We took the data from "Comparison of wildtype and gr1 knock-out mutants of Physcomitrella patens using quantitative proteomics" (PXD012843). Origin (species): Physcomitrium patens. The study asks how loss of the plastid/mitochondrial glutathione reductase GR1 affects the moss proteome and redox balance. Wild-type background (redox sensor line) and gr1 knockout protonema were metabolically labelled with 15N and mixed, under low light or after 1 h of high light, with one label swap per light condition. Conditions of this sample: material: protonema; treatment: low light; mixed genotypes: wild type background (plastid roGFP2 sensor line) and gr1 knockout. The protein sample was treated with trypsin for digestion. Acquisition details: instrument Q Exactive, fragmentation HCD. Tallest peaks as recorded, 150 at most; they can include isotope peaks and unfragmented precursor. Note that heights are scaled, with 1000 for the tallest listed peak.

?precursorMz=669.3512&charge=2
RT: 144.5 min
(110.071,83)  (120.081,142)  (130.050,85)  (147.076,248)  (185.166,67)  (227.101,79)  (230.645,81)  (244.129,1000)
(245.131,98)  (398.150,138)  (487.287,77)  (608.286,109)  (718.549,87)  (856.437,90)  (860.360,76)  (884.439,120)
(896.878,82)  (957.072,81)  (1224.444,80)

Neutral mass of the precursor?
Computed: 1336.688 Da. Method: (m/z − 1.00728) × 2.

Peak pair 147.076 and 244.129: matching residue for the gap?
It works out to 97.053, which fits proline (P) (residue mass 97.053).

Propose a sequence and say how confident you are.
MEHPLLYPLPQ (99%)

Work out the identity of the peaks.
110.071: imm. H; 130.050: y1-NH3; 147.076: y1; 227.101: y2-NH3; 244.129: y2; 245.131: y2 13C; 398.150: b3; 608.286: b5; 856.437: a7; 884.439: b7

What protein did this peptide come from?
Lipoxygenase (LOC112292631, A9U1H3), residues 416 to 426 (not unique: other genes encoding it, 2).

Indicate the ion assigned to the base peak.
m/z 244.129 is y2: the last 2 residues (PQ), charge 1+.

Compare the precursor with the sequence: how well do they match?
Since the calculated m/z is 669.3497, the error works out to +2.2 ppm.

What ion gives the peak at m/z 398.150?
It is b3 at m/z 398.150: the first 3 residues (MEH), charge 1+.